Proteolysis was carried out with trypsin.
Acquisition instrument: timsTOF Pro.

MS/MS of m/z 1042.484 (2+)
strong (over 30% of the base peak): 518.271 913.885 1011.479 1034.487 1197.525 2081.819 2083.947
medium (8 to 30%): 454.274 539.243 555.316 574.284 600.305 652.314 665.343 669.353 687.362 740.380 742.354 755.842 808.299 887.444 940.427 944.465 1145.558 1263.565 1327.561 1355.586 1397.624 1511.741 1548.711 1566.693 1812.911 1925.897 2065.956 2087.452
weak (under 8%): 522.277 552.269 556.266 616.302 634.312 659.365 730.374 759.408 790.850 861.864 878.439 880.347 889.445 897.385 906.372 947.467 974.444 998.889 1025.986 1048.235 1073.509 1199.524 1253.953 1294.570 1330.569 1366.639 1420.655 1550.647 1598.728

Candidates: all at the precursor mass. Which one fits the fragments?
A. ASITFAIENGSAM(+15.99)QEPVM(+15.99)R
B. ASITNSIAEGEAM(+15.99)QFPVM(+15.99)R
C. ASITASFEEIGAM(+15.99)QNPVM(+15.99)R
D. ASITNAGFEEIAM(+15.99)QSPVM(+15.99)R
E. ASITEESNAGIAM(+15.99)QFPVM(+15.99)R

Pick B, ASITNSIAEGEAM(+15.99)QFPVM(+15.99)R. Matched b and y ion counts: 4 for A, 14 for B, 3 for C, 3 for D and 8 for E.

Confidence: confident, 99%
Annotation: y10 = 1197.53 | y4 = 518.27 | y8 = 1011.48 | y12 = 1397.62 | b15 = 1566.69 | b7 = 687.36 | y17 = 1925.90 | b9 = 887.44 | y5 = 665.34 | y4-CH4SO = 454.27 | b8-H2O = 740.38 | b7-H2O = 669.35 | b15-H2O = 1548.71 | b10 = 944.47 | b6 = 574.28 | y7 = 940.43 | y13++ = 755.84 | y8-CH4SO = 947.47 | y14-NH3++ = 790.85 | a7 = 659.37 | b11 = 1073.51 | b6-H2O = 556.27